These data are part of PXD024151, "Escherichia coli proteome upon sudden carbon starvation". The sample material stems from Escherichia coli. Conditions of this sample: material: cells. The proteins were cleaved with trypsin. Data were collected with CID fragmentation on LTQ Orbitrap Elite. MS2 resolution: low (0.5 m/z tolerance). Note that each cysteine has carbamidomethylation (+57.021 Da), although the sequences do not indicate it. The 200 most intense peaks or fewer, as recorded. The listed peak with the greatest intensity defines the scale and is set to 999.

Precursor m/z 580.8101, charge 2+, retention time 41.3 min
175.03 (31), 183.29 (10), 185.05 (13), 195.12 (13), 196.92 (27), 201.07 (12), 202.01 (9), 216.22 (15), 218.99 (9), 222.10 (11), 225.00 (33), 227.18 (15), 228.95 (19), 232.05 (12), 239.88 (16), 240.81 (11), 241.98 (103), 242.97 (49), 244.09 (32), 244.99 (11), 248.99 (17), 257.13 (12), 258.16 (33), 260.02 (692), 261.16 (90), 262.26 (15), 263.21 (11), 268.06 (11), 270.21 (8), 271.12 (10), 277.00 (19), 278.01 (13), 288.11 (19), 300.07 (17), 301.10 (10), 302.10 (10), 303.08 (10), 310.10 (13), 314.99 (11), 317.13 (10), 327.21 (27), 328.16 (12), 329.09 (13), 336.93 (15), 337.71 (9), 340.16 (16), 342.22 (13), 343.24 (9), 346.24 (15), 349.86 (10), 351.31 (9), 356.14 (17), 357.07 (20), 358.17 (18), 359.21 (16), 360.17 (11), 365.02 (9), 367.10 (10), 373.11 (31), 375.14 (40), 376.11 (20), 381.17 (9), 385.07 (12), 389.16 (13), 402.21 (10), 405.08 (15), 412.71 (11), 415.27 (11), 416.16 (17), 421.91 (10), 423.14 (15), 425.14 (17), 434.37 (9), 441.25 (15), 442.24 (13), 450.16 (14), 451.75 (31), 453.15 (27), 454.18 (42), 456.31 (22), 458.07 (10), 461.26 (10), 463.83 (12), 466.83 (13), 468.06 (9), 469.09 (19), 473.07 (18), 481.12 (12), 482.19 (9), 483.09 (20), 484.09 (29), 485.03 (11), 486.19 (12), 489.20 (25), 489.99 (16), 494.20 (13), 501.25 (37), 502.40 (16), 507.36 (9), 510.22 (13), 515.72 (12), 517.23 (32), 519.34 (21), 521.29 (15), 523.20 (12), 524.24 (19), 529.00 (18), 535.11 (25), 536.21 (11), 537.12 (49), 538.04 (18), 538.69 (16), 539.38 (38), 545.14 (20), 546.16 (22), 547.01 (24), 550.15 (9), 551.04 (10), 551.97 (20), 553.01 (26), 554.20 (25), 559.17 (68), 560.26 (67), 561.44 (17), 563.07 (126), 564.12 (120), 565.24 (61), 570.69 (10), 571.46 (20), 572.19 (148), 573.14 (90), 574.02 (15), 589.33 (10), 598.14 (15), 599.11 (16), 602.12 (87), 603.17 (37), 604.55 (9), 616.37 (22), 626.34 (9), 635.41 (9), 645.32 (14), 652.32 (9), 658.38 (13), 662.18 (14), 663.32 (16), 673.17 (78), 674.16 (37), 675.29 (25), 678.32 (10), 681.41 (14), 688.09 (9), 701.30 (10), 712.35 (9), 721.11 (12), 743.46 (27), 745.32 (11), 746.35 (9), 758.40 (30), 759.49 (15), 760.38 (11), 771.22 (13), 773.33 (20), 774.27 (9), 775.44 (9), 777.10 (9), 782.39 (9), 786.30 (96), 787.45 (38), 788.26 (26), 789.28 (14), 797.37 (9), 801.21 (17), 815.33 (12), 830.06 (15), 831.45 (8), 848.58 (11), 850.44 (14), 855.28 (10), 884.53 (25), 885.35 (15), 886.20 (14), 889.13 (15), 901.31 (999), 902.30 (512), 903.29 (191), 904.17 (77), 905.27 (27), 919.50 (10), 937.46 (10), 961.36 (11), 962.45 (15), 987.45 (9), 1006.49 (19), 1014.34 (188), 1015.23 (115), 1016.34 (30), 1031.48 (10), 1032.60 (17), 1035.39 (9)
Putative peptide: RMQGEAIDIK, probability 99%
Molecular formula: C48H85N15O16S
Share of listed intensity explained: 46%
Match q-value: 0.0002
Organism: Escherichia coli
Observed mass: 1159.606 Da
Ion assignments:
375.14  y3
559.17  y5
373.11  y7²⁺
602.12  b5
673.17  b6
786.30  b7
901.31  b8
1014.34  b9
241.98  y2-H2O
357.07  y3-H2O
260.02  y2 or a2
603.17  b5+i
674.16  b6+i
787.45  b7+i
902.30  b8+i
1015.23  b9+i